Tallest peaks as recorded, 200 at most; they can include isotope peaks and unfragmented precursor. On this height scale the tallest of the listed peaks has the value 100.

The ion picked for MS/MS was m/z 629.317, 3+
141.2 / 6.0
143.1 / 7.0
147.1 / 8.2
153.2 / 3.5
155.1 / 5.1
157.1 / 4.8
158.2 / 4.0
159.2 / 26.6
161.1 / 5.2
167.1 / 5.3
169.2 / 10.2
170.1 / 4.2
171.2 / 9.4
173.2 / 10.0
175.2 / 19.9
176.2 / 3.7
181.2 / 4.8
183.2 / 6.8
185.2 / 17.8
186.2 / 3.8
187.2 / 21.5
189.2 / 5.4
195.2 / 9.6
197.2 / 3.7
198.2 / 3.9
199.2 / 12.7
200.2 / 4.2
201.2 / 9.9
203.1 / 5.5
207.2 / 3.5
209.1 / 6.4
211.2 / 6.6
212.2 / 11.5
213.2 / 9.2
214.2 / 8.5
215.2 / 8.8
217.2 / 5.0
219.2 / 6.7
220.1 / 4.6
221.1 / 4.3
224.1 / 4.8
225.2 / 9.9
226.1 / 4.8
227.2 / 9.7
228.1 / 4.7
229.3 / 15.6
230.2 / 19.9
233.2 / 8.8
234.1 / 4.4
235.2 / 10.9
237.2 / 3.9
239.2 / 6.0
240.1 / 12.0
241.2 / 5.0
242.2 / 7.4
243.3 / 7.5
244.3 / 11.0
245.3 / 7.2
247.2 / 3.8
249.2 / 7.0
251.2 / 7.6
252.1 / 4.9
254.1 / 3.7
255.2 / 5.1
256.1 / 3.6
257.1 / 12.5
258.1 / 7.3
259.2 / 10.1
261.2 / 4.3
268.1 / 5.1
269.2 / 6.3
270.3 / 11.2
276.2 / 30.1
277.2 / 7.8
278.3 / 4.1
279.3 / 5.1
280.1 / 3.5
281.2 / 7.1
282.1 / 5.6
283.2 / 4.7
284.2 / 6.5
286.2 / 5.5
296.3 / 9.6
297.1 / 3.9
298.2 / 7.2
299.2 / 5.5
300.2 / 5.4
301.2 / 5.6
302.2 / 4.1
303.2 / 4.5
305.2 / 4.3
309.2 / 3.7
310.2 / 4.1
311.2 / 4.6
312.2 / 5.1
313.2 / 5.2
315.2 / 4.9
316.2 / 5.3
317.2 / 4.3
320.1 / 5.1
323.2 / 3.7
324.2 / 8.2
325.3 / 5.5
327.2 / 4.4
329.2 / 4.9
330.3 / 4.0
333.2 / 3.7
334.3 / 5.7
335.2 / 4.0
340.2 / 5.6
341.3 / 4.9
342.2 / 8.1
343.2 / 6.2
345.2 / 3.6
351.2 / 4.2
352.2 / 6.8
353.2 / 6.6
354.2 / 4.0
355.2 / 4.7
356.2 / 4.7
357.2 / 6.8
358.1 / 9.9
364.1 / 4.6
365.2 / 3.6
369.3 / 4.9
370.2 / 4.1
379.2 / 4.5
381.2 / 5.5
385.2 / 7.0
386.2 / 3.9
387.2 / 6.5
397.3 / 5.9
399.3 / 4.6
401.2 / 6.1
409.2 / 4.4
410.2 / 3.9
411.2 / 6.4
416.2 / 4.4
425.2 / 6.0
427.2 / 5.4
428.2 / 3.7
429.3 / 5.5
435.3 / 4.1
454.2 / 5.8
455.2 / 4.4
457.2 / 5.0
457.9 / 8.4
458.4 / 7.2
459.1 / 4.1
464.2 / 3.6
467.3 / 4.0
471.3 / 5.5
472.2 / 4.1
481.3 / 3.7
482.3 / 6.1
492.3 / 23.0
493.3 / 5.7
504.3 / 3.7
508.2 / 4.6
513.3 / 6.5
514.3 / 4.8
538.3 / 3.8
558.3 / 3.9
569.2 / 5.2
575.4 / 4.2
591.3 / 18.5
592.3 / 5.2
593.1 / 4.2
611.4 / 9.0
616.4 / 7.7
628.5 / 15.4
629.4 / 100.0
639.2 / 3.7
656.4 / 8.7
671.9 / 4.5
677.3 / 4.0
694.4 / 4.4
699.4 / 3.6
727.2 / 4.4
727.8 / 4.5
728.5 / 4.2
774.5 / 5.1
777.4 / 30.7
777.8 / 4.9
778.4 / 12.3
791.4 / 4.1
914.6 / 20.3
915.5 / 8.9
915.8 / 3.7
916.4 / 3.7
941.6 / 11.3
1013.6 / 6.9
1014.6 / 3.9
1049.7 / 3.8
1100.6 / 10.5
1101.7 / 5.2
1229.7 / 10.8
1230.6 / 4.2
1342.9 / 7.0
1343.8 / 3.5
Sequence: VSTQQLESVHWVSETR
ID confidence: firm, 99%
Runners-up: -
Modifications: none; Formula: C81H128N24O28; Explained intensity: 19%; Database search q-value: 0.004; Residues whose order the peaks leave open: V1-S2, T3-Q4, S13-E14
Peak identities:
y1 175.2
y2 276.2
y4 492.3
y5 591.3
y5^2 296.3
y6 777.4
y7 914.6
y8 1013.6
y9 1100.6
y10 1229.7
y11^2 671.9
b2 187.2
b4 416.2
y1-H2O 157.1
y3-H2O 387.2
b2-H2O 169.2
b4-NH3 399.3
y4 isotope 493.3
y5 isotope 592.3
y7 isotope 915.5
y8 isotope 1014.6
y9 isotope 1101.7
y10 isotope 1230.6

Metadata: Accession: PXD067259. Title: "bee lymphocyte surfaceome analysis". Species sampled: Apis mellifera. Conditions of this sample: material: hemocytes; extract: cell-surface tryptic shaving peptides. The protease here was trypsin. Acquired on Orbitrap Exploris 240 with HCD. Fragments were measured at unit resolution, so match them within 0.5 m/z.